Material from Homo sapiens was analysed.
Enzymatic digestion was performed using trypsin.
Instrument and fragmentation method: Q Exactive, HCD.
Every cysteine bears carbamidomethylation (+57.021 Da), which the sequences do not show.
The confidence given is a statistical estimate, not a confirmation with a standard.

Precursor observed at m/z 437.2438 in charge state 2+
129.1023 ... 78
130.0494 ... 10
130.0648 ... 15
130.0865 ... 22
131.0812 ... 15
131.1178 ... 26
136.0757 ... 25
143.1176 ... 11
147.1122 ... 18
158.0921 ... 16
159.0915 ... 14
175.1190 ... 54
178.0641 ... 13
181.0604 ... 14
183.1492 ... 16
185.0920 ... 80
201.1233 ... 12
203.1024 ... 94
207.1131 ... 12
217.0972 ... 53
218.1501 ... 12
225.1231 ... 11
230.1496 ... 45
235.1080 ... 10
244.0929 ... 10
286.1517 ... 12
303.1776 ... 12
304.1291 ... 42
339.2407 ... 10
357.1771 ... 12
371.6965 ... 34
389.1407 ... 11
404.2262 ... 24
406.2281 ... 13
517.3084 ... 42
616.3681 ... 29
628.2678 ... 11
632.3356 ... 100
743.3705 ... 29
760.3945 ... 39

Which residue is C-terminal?
R = arginine.

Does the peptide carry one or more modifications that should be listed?
No.

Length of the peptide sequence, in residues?
Length: 7 residues.

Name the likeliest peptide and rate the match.
IQDITQR 0.99

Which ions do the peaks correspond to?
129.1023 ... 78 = ?
130.0494 ... 10 = ?
130.0648 ... 15 = ?
130.0865 ... 22 = ?
131.0812 ... 15 = ?
131.1178 ... 26 = ?
136.0757 ... 25 = ?
143.1176 ... 11 = ?
147.1122 ... 18 = ?
158.0921 ... 16 = y(1)-NH3
159.0915 ... 14 = ?
175.1190 ... 54 = y(1)
178.0641 ... 13 = ?
181.0604 ... 14 = ?
183.1492 ... 16 = ?
185.0920 ... 80 = ?
201.1233 ... 12 = ?
203.1024 ... 94 = ?
207.1131 ... 12 = ?
217.0972 ... 53 = ?
218.1501 ... 12 = ?
225.1231 ... 11 = b(2)-NH3
230.1496 ... 45 = ?
235.1080 ... 10 = ?
244.0929 ... 10 = ?
286.1517 ... 12 = y(2)-NH3
303.1776 ... 12 = y(2)
304.1291 ... 42 = ?
339.2407 ... 10 = ?
357.1771 ... 12 = b(3)
371.6965 ... 34 = y(6)-H2O^2
389.1407 ... 11 = ?
404.2262 ... 24 = y(3)
406.2281 ... 13 = ?
517.3084 ... 42 = y(4)
616.3681 ... 29 = ?
628.2678 ... 11 = ?
632.3356 ... 100 = y(5)
743.3705 ... 29 = y(6)-NH3
760.3945 ... 39 = y(6)

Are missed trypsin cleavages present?
None.